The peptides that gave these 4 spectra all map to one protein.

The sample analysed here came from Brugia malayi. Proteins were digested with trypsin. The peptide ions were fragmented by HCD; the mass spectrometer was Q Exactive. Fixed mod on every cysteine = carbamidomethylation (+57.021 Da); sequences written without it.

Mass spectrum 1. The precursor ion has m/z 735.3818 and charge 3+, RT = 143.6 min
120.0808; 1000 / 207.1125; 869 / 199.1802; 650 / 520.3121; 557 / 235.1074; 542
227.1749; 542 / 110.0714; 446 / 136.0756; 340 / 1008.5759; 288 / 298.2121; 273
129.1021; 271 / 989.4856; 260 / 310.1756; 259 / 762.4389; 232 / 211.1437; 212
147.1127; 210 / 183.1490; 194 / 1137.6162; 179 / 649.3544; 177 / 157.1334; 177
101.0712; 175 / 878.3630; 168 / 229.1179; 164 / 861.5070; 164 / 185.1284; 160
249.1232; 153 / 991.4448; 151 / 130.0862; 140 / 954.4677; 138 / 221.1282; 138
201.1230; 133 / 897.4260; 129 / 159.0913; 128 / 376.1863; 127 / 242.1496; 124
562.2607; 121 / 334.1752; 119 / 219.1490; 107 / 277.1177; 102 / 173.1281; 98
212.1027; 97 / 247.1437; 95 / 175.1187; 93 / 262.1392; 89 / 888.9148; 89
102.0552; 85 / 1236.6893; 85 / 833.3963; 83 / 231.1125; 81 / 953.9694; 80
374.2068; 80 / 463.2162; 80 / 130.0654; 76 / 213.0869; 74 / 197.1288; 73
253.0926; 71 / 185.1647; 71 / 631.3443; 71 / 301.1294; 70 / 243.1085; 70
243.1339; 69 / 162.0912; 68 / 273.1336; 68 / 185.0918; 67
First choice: ILALQTFANQLINSDHYDK
Match probability: 0.99
Alternative assignments: none in contention
Labelled peaks:
  101.0712 imm. Q
  110.0714 imm. H
  120.0808 imm. F
  129.1021 y1-H2O
  130.0862 y1-NH3
  136.0756 imm. Y
  147.1127 y1
  199.1802 a2
  227.1749 b2
  262.1392 y2
  298.2121 b3
  562.2607 y4
  833.3963 y14++
  878.3630 y7
  888.9148 y15-NH3++
  897.4260 y15++
  953.9694 y16++
  954.4677 y16++ isotope
  989.4856 y17++
  991.4448 y8
Further peaks fit a co-eluting peptide: SFVEFVLEPLYK (2+, m/z 735.90): b2 235.1074, y2 310.1756, b3 334.1752, b4 463.2162, y4 520.3121, y5 649.3544, y6 762.4389, y7 861.5070, y8 1008.5759, y9 1137.6162, y10 1236.6893

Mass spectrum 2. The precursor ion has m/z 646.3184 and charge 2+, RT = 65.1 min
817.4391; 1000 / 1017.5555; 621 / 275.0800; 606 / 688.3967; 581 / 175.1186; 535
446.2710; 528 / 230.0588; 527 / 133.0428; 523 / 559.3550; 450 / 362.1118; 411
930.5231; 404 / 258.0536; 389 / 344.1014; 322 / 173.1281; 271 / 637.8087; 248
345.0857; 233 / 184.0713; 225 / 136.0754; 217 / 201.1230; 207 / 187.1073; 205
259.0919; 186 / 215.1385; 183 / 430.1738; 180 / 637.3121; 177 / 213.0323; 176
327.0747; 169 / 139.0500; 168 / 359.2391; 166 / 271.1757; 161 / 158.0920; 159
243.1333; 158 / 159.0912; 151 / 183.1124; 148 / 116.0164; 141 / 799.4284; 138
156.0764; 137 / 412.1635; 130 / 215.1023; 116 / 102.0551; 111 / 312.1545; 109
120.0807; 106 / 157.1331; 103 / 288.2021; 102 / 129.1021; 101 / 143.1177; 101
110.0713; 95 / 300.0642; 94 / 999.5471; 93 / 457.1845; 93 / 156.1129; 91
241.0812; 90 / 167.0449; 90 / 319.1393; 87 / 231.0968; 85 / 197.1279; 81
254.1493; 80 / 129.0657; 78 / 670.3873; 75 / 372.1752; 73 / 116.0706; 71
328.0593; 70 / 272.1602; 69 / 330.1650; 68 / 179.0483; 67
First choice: CNSLEEISALR
Match probability: 0.99
Alternative assignments: none in contention
Labelled peaks:
  102.0551 imm. E
  133.0428 a1
  158.0920 y1-NH3
  173.1281 internal SL-CO
  175.1186 y1
  183.1124 internal SL-H2O
  201.1230 internal SL
  215.1385 internal LE-CO
  231.0968 internal EE-CO
  241.0812 internal EE-H2O
  243.1333 internal LE
  254.1493 internal ISA-H2O
  258.0536 b2-NH3
  259.0919 internal EE
  271.1757 y2-NH3
  272.1602 internal ISA
  275.0800 b2
  288.2021 y2
  312.1545 internal SLE-H2O
  330.1650 internal SLE
  344.1014 b3-H2O
  345.0857 b3-NH3
  359.2391 y3
  362.1118 b3
  372.1752 internal LEE
  446.2710 y4
  457.1845 b4-H2O
  559.3550 y5
  637.3121 precursor-H2O++
  637.8087 precursor-NH3++
  670.3873 y6-H2O
  688.3967 y6
  799.4284 y7-H2O
  817.4391 y7
  930.5231 y8
  999.5471 y9-H2O
  1017.5555 y9

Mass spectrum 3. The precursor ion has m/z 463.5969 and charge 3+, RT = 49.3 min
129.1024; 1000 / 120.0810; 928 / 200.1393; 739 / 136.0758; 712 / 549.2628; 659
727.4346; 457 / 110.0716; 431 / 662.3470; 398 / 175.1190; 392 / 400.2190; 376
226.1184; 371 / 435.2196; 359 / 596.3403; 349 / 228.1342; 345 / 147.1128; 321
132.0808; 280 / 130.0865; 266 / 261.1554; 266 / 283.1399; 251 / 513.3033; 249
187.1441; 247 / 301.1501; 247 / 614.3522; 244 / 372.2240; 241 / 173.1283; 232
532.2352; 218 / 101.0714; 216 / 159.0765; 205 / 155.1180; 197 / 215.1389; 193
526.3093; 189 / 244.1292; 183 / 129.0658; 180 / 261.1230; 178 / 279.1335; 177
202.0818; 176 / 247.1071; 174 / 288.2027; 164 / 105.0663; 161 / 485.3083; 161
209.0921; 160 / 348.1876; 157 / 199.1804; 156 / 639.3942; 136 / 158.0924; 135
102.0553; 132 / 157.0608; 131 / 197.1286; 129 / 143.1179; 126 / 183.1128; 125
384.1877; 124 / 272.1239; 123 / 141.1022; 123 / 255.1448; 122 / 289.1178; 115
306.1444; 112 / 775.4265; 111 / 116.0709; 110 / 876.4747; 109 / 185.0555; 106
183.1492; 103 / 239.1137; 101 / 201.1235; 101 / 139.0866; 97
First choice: KGDVITLLNSSNK
Match probability: 0.99
Alternative assignments: none in contention
Labelled peaks:
  129.1024 y1-H2O
  130.0865 y1-NH3
  147.1128 y1
  244.1292 y2-NH3
  261.1554 y2
  272.1239 internal GDV
  283.1399 b3-H2O
  301.1501 b3
  348.1876 y3
  372.2240 a4
  400.2190 b4
  435.2196 y4
  485.3083 a5
  513.3033 b5
  532.2352 y5-NH3
  549.2628 y5
  596.3403 b6-H2O
  614.3522 b6
  662.3470 y6
  727.4346 b7
  775.4265 y7
  876.4747 y8

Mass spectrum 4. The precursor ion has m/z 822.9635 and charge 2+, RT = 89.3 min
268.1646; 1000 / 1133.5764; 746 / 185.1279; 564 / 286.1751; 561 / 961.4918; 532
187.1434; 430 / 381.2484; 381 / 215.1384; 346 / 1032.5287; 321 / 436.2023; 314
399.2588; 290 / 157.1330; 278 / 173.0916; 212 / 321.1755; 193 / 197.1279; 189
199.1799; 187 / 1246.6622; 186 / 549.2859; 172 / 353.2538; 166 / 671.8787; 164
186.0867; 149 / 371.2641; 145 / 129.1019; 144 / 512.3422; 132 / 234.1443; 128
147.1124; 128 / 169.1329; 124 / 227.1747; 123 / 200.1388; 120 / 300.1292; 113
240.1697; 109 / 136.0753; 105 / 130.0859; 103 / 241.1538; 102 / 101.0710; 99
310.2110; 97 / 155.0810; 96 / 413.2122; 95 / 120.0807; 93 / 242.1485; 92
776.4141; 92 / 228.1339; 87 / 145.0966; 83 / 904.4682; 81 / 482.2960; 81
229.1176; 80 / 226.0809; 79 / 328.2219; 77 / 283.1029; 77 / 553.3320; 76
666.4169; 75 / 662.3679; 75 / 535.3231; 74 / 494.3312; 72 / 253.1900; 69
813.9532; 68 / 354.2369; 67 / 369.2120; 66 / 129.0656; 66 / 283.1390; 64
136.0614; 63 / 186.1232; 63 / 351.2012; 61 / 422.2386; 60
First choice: IATLITAGQNLIDSSK
Match probability: 0.99
Alternative assignments: none in contention
Labelled peaks:
  101.0710 imm. Q
  129.0656 internal AG
  129.1019 y1-H2O
  130.0859 y1-NH3
  145.0966 internal AT-CO
  147.1124 y1
  155.0810 internal AT-H2O
  157.1330 a2
  173.0916 internal AT
  185.1279 b2
  186.0867 internal GQ
  187.1434 internal TL-CO
  197.1279 internal TL-H2O
  199.1799 internal LI-CO
  200.1388 internal NL-CO
  215.1384 internal TL
  227.1747 internal LI
  228.1339 internal NL
  229.1176 internal ID
  234.1443 y2
  268.1646 b3-H2O
  286.1751 b3
  300.1292 internal GQN
  310.2110 internal TLI-H2O
  321.1755 y3
  328.2219 internal TLI
  371.2641 a4
  381.2484 b4-H2O
  399.2588 b4
  413.2122 internal GQNL
  436.2023 y4
  494.3312 b5-H2O
  512.3422 b5
  549.2859 y5
  662.3679 y6
  666.4169 b7-H2O
  776.4141 y7
  813.9532 precursor-H2O++
  904.4682 y8
  961.4918 y9
  1032.5287 y10
  1133.5764 y11
  1246.6622 y12

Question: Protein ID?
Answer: BMA-SPC-1 (Bma-spc-1, A0A0H5S2L4).